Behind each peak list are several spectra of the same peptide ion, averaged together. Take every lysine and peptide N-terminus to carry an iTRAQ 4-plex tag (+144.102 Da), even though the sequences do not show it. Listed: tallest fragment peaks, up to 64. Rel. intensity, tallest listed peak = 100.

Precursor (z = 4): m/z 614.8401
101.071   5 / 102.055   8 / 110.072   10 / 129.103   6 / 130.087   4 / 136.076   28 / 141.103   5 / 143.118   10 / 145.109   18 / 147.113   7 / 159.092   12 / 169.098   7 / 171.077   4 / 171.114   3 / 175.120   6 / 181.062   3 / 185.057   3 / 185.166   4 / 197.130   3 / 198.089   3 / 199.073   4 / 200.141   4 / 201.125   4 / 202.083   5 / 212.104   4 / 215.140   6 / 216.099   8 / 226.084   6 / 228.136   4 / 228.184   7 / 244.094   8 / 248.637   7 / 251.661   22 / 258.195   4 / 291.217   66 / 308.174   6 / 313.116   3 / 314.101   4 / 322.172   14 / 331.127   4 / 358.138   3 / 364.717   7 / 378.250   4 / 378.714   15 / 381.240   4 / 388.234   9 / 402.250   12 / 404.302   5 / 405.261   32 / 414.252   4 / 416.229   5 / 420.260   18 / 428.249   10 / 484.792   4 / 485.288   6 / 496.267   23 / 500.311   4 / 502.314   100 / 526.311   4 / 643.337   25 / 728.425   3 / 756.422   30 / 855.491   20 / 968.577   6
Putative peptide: VHDFLVLTSQSNENLLPNK 0.99
PTMs: only the fixed ones
Theoretical neutral mass: 2455.3315 Da
Explained intensity: 73%
Bonds covered: 9 of 18
Source protein: High molecular weight rhoptry protein 2 (RhopH2, C0H571)
Taxon: Plasmodium falciparum
Fragment annotation:
101.071   5 (immonium Q) / 102.055   8 (immonium E) / 110.072   10 (immonium H) / 129.103   6 (none) / 130.087   4 (none) / 136.076   28 (none) / 141.103   5 (none) / 143.118   10 (none) / 145.109   18 (whole tag) / 147.113   7 (none) / 159.092   12 (none) / 169.098   7 (none) / 171.077   4 (none) / 171.114   3 (none) / 175.120   6 (none) / 181.062   3 (none) / 185.057   3 (none) / 185.166   4 (none) / 197.130   3 (LT-H2O internal) / 198.089   3 (SQ-H2O internal) / 199.073   4 (none) / 200.141   4 (NL-CO internal) / 201.125   4 (none) / 202.083   5 (SN internal) / 212.104   4 (PN internal) / 215.140   6 (LT internal) / 216.099   8 (SQ internal) / 226.084   6 (NE-H2O internal) / 228.136   4 (NL internal) / 228.184   7 (none) / 244.094   8 (NE internal) / 248.637   7 (b3^2) / 251.661   22 (y3^2) / 258.195   4 (none) / 291.217   66 (y1) / 308.174   6 (none) / 313.116   3 (SNE-H2O internal) / 314.101   4 (none) / 322.172   14 (b4^2) / 331.127   4 (SNE internal) / 358.138   3 (NEN internal) / 364.717   7 (none) / 378.250   4 (none) / 378.714   15 (b5^2) / 381.240   4 (b2) / 388.234   9 (y2-NH3) / 402.250   12 (none) / 404.302   5 (none) / 405.261   32 (y2) / 414.252   4 (none) / 416.229   5 (none) / 420.260   18 (none) / 428.249   10 (b6^2) / 484.792   4 (b7^2) / 485.288   6 (y3-NH3) / 496.267   23 (b3) / 500.311   4 (none) / 502.314   100 (y3) / 526.311   4 (b8-H2O^2) / 643.337   25 (b4) / 728.425   3 (a5) / 756.422   30 (b5) / 855.491   20 (b6) / 968.577   6 (b7)

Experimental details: The sample was prepared from Plasmodium falciparum. Fragmentation method: HCD.